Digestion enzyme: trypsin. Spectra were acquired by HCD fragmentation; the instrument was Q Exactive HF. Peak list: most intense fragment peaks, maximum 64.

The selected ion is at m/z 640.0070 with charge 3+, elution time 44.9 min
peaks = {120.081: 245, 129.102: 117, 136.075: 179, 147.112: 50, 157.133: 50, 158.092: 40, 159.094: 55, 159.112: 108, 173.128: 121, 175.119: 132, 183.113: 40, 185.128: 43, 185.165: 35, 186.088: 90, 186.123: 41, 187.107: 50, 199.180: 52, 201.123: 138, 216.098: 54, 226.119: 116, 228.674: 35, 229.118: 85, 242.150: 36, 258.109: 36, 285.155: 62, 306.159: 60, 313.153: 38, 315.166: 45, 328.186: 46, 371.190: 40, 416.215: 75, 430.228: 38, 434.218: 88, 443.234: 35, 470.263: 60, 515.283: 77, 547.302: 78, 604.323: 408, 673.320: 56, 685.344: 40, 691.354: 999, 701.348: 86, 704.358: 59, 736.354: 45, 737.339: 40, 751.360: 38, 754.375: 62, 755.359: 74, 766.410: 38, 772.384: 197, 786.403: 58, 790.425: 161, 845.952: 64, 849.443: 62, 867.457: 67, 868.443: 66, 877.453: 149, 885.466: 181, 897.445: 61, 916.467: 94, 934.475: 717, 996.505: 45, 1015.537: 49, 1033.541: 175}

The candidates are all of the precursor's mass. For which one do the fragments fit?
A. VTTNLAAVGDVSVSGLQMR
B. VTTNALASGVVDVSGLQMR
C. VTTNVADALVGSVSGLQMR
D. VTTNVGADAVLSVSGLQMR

Answer: C, VTTNVADALVGSVSGLQMR. Number of matched b and y ions: 10 for A, 9 for B, 16 for C and 11 for D.

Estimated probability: 0.99
Fragment matches: 175.119 y1 | 306.159 y2 | 434.218 y3 | 547.302 y4 | 604.323 y5 | 691.354 y6 | 790.425 y7 | 877.453 y8 | 934.475 y9 | 1033.541 y10 | 201.123 b2 | 416.215 b4 | 515.283 b5 | 701.348 b7 | 772.384 b8 | 885.466 b9 | 158.092 y1-NH3 | 430.228 y8-H2O 2+ | 916.467 y9-H2O | 1015.537 y10-H2O | 183.113 b2-H2O | 754.375 b8-H2O | 755.359 b8-NH3 | 867.457 b9-H2O | 868.443 b9-NH3 | 173.128 a2 | 157.133 int AL-CO | 159.112 int SV-CO | 185.128 int AL | 187.107 int SV | 216.098 int TN | 242.150 int LQ | 258.109 int ADA | 285.155 int NVA | 315.166 int TNV | 371.190 int ADAL